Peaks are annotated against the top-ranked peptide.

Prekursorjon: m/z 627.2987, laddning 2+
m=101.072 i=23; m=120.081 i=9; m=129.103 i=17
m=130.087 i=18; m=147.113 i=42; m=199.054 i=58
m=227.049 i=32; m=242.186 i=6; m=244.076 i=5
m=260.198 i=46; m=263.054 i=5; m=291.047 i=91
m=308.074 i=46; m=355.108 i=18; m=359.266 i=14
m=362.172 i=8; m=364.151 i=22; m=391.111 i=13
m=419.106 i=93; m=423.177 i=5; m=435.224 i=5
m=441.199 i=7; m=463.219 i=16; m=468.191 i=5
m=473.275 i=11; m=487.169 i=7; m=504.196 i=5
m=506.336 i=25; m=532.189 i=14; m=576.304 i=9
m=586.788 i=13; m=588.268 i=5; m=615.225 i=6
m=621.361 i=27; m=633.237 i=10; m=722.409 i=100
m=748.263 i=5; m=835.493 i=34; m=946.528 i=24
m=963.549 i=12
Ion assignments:
m/z 147.113: y1 +K
m/z 260.198: y2 +L
m/z 359.266: y3 +V
m/z 506.336: y4 +F
m/z 621.361: y5 +D
m/z 722.409: y6 +T
m/z 835.493: y7 +L
m/z 963.549: y8 +Q
m/z 291.047: b2 +C[Pyro-carbamidomethyl]M[Oxidation]
m/z 419.106: b3 +Q
m/z 532.189: b4 +L
m/z 633.237: b5 +T
m/z 748.263: b6 +D
m/z 129.103: y1-H2O
m/z 130.087: y1-NH3
m/z 242.186: y2-H2O
m/z 946.528: y8-NH3
m/z 473.275: y8-H2O++
m/z 227.049: b2-CH4SO
m/z 355.108: b3-CH4SO
m/z 468.191: b4-CH4SO
m/z 615.225: b5-H2O
m/z 263.054: a2
m/z 391.111: a3
m/z 504.196: a4
m/z 362.172: internal DFV
m/z 364.151: internal TDF
m/z 463.219: internal TDFV
m/z 101.072: imm(Q)
m/z 120.081: imm(F)
Likeliest peptide: C[Pyro-carbamidomethyl]M[Oxidation]QLTDFVLK - highly likely, 90%
Mods: cyclised carbamidomethylation on C1 and oxidation on M2
Error: -0.3 ppm
Intensity explained: 82%
Measured neutral mass: 1252.583 Da

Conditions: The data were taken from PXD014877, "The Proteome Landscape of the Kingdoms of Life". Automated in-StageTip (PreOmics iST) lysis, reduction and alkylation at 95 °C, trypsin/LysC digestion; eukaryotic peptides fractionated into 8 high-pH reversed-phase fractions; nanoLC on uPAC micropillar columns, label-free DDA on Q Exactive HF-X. Sample details: organism: Gallus gallus; fraction: high-pH fraction 7. The enzyme used for digestion was trypsin. Peptides were fragmented with HCD.